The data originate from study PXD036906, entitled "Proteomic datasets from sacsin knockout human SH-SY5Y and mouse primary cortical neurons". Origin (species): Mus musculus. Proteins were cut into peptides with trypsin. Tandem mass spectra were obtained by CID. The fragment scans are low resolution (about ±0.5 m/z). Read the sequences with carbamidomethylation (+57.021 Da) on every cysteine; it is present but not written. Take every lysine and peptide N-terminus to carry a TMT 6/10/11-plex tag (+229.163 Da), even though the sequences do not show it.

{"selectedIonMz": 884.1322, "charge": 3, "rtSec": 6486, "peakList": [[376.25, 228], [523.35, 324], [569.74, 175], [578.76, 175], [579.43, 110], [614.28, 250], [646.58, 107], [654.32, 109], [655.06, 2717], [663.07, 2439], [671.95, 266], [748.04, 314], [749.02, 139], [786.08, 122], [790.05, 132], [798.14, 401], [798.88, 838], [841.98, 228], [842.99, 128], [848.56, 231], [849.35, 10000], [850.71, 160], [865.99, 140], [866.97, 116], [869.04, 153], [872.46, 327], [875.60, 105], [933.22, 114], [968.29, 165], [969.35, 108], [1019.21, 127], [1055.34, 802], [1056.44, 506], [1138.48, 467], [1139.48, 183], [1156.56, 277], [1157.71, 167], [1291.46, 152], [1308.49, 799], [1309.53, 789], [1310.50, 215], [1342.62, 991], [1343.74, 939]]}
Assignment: LLGTPSQETWPGVSSNDEFK
Certainty: probable
Share of listed intensity explained: 47% | Bonds covered: 7 of 19 | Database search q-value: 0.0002 | Protein's organism: Mus musculus | Neutral mass: 2649.375 Da
What each peak is: 655.06: y_10++ | 663.07: b_10-H2O++ | 1342.62: b_10 | 1343.74: b_10 isotope | 798.88: b_13++ or y_12++ | 1055.34: y_7 | 1308.49: y_10 | 1309.53: y_10 isotope | 1056.44: y_7 isotope | 523.35: y_2 | 748.04: y_11++ | 1156.56: b_9 | 671.95: b_10++ | 614.28: b_4 | 376.25: y_1 | 841.98: b_14++ | 1157.71: b_9 isotope